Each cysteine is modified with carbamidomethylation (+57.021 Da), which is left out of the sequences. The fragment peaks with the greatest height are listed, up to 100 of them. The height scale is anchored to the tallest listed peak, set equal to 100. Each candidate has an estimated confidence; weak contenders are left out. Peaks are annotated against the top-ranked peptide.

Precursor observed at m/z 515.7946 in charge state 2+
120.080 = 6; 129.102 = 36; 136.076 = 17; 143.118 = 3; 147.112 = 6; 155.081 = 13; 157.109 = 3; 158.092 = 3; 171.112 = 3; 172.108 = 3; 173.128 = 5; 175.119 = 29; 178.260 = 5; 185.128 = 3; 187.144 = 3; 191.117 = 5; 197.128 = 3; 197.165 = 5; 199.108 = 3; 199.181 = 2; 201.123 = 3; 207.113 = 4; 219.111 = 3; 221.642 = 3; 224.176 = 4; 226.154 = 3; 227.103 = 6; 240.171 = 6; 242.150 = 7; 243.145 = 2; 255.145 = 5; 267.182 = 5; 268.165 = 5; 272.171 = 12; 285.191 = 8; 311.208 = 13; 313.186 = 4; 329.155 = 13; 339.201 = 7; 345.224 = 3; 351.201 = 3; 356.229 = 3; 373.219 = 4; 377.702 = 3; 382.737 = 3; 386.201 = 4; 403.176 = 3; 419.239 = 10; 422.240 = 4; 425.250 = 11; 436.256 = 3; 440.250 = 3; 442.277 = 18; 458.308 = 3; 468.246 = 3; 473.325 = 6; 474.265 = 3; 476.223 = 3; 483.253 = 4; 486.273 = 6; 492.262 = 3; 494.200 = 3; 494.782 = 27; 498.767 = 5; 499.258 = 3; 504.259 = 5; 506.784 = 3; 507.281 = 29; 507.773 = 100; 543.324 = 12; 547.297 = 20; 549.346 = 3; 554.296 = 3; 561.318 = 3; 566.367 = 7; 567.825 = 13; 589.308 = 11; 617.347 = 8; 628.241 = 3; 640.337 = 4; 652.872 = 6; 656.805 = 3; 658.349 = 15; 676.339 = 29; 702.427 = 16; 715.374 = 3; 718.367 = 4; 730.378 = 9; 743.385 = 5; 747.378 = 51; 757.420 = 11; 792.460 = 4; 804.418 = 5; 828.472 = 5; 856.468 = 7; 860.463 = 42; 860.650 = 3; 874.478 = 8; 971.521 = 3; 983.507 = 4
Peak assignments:
* 175.119 = y(1) +R
* 345.224 = y(3) +GL
* 442.277 = y(4) +P
* 221.642 = y(4)++
* 702.427 = y(6) +FI
* 874.478 = y(8) +GD
* 329.155 = b(3) +RGD
* 476.223 = b(4) +F
* 589.308 = b(5) +I
* 743.385 = b(7) +PG
* 856.468 = b(8) +L
* 157.109 = y(1)-H2O
* 158.092 = y(1)-NH3
* 425.250 = y(4)-NH3
* 828.472 = a(8)
* 506.784 = p-H2O++
* 507.281 = p-NH3++
* 120.080 = Imm-F
Best hit: RGDFIPGLR
Est. probability: 99%
Lower-ranked matches: n/a
Calculated mass: 1029.5720 Da
Explained intensity: 20%
Protein's organism: Mus musculus
Precursor neutral mass: 1029.575 Da

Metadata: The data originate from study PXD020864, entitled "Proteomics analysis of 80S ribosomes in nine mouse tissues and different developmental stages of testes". Species: Mus musculus. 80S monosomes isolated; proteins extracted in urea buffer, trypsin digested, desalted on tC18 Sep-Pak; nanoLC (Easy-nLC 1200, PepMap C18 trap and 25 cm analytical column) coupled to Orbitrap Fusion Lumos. Recorded for this sample: material: liver; time: adult; extract: 80S ribosome (monosome) proteins. The digesting enzyme was trypsin. Fragmentation: HCD; instrument: Orbitrap Fusion Lumos.